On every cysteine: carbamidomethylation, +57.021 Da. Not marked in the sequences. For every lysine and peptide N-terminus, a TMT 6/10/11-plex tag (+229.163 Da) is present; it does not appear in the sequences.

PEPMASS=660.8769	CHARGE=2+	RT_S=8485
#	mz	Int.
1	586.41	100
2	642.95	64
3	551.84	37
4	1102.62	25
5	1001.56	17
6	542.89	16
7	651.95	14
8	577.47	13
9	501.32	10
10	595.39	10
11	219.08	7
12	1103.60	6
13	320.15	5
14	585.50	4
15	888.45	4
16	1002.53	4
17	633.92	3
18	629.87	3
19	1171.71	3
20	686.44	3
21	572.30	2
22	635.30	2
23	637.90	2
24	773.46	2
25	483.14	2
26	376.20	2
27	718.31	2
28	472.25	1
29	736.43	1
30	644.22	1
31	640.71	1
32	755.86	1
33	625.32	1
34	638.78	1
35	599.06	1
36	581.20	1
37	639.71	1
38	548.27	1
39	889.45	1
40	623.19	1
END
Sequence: IELTSDLTSL, 99%
Elemental formula: C55[13C]4H102N11[15N]O21 | Precursor error: +0.4 ppm | Intensity explained: 26% | Bond coverage: 7 of 9 | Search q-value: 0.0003 | Protein's organism: Homo sapiens | Residues whose order the peaks leave open: I1-E2, S9-L10
Fragment annotation: 219.08 y(2) | 320.15 y(3) | 472.25 b(2) | 585.50 b(3) | 635.30 y(6) | 651.95 precursor-H2O(2+) | 686.44 b(4) | 718.31 y(7)-H2O | 773.46 b(5) | 888.45 b(6) | 889.45 b(6) M+1 | 1001.56 b(7) | 1002.53 b(7) M+1 | 1102.62 b(8) | 1103.60 b(8) M+1 | 1171.71 b(9)-H2O

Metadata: Sample from Homo sapiens. The sample: strain: SH-SY5Y; material: cell lysate; extract: streptavidin enrichment of probe-labelled proteins. The enzyme used for digestion was trypsin. Fragmentation by CID; spectra measured on Orbitrap Fusion Lumos. Expect fragment mass errors of up to 0.5 m/z.